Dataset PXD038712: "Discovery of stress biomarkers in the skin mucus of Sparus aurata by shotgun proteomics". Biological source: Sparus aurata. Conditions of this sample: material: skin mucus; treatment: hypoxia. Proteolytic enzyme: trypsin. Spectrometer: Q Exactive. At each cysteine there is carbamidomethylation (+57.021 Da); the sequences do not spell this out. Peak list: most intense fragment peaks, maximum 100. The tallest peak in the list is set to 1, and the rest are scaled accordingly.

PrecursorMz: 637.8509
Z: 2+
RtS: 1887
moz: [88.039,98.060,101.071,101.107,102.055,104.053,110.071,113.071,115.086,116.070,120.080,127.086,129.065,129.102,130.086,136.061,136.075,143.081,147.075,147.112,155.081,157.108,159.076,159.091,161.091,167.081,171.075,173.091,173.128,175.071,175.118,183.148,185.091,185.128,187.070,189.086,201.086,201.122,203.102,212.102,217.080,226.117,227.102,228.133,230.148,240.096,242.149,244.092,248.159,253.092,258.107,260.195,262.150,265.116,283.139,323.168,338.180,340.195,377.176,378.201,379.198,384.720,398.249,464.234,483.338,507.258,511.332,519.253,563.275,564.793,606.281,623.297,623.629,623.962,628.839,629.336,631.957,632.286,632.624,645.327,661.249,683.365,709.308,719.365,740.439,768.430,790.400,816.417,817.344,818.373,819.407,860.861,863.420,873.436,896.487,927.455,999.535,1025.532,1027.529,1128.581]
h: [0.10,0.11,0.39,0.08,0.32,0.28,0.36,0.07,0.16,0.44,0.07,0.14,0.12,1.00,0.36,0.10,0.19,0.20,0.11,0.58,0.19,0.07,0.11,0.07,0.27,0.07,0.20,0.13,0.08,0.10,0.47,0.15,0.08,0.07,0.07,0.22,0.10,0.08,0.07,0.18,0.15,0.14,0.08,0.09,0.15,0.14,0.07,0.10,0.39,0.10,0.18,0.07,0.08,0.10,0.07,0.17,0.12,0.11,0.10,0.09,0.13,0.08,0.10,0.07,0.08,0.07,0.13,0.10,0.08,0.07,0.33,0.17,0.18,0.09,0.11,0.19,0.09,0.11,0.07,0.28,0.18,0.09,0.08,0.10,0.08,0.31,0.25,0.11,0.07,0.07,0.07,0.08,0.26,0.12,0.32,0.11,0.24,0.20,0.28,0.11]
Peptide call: RLQIQEQMTK - firm
Mods: none
Formula: C53H95N17O17S
Matched intensity: 36%
Species: Sparus aurata
Neutral mass: 1273.687 Da
Order taken from the database: R1-Q3, Q5-E6
Annotation:
ion	m/z
Q immonium	101.071
K immonium	101.107
E immonium	102.055
M immonium	104.053
y1-H2O	129.102
y1-NH3	130.086
y1	147.112
y2-H2O	230.148
y2	248.159
y3	379.198
b6++	384.720
b3	398.249
a4	483.338
y4	507.258
b4	511.332
b9++	564.793
parent-H2O++	628.839
parent-NH3++	629.336
a6	740.439
b6	768.430
b7	896.487
a8	999.535
b8	1027.529
b9	1128.581